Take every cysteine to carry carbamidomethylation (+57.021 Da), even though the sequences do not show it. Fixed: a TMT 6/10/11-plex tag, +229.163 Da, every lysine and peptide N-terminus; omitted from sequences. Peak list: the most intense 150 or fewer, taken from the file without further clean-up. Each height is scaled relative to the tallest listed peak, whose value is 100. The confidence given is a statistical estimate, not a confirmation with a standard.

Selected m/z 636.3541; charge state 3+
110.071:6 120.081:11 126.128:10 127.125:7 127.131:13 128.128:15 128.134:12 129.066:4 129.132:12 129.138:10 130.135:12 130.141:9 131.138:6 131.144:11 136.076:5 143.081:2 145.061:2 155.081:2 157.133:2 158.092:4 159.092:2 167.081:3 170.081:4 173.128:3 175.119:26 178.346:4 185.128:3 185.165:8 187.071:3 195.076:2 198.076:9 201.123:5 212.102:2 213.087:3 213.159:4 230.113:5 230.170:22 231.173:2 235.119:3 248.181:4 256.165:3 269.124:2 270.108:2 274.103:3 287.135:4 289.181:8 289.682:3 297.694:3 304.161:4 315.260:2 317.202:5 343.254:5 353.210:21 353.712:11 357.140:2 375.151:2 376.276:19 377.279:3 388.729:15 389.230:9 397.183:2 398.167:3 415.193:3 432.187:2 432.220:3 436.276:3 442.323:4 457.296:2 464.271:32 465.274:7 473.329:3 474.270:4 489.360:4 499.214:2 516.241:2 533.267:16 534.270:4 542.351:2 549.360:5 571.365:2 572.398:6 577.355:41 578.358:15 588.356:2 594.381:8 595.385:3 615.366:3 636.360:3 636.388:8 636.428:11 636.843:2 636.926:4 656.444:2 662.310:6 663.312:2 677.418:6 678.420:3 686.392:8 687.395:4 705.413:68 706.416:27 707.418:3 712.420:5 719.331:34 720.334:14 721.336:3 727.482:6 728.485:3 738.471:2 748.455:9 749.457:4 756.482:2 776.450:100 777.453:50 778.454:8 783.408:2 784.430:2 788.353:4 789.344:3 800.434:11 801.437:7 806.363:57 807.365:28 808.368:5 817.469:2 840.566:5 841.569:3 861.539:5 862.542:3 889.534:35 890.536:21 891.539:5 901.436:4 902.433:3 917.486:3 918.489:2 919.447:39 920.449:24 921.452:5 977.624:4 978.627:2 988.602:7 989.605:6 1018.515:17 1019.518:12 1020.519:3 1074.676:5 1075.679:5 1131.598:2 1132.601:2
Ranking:
1. SFLQALVLSGETQER (99%)
Mods: only the fixed ones; Theoretical neutral mass: 1906.0363 Da; Share of listed intensity explained: 75%; Protein match: PH and SEC7 domain-containing protein 4 (PSD4, Q8NDX1); Species: Homo sapiens; Measured neutral mass: 1906.040 Da
Fragment ions: 776.450 is b5 | 705.413 is b4 | 806.363 is y7 | 777.453 is b5 M+1 | 577.355 is b3 | 919.447 is y8 | 889.534 is b6 | 719.331 is y6 | 464.271 is b2 | 807.365 is y7 M+1 | 706.416 is b4 M+1 | 175.119 is y1 | 920.449 is y8 M+1 | 230.170 is whole tag | 890.536 is b6 M+1 | 1018.515 is y9 | 533.267 is y4 | 578.358 is b3 M+1 | 128.128 is tag reporter | 720.334 is y6 M+1 | 127.131 is tag reporter | 128.134 is tag reporter | 1019.518 is y9 M+1 | 130.135 is tag reporter | 129.132 is tag reporter | 131.144 is tag reporter | 120.081 is imm. F | 126.128 is tag reporter | 129.138 is tag reporter | 130.141 is tag reporter | 748.455 is a5 | 778.454 is b5 M+2 | 185.165 is internal LV-CO | 465.274 is b2 M+1 | 127.125 is tag reporter | 988.602 is b7 | 989.605 is b7 M+1 | 677.418 is a4 | 131.138 is tag reporter | 662.310 is y5 | 317.202 is b1 | 201.123 is internal LS | 549.360 is a3 | 230.113 is internal TQ | 921.452 is y8 M+2 | 808.368 is y7 M+2 | 861.539 is a6 | 891.539 is b6 M+2 | 534.270 is y4 M+1 | 788.353 is y7-H2O | 158.092 is y1-NH3 | 213.159 is internal LV | 287.135 is y2-NH3 | 304.161 is y2 | 901.436 is y8-H2O | 749.457 is a5 M+1 | 274.103 is internal SGE | 432.220 is y3 | 707.418 is b4 M+2 | 902.433 is y8-H2O M+1 | 187.071 is internal GE | 436.276 is a2 | 1020.519 is y9 M+2 | 415.193 is y3-NH3 | 678.420 is a4 M+1 | 173.128 is internal LS-CO | 862.542 is a6 M+1 | 789.344 is y7-NH3 | 185.128 is internal AL | 721.336 is y6 M+2 | 516.241 is y4-NH3 | 212.102 is internal TQ-H2O | 1131.598 is y10 | 375.151 is internal SGET | 663.312 is y5 M+1 | 1132.601 is y10 M+1 | 157.133 is internal AL-CO | 145.061 is internal SG | 231.173 is whole tag M+1

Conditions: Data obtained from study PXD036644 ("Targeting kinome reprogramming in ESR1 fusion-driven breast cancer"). Species in the dataset: Homo sapiens and Mus musculus. Sample conditions: material: patient-derived xenograft tumor; clinical group: ER-positive breast cancer; fraction: 04. The protein sample was treated with trypsin for digestion. Fragmentation by HCD; spectra measured on LTQ Orbitrap.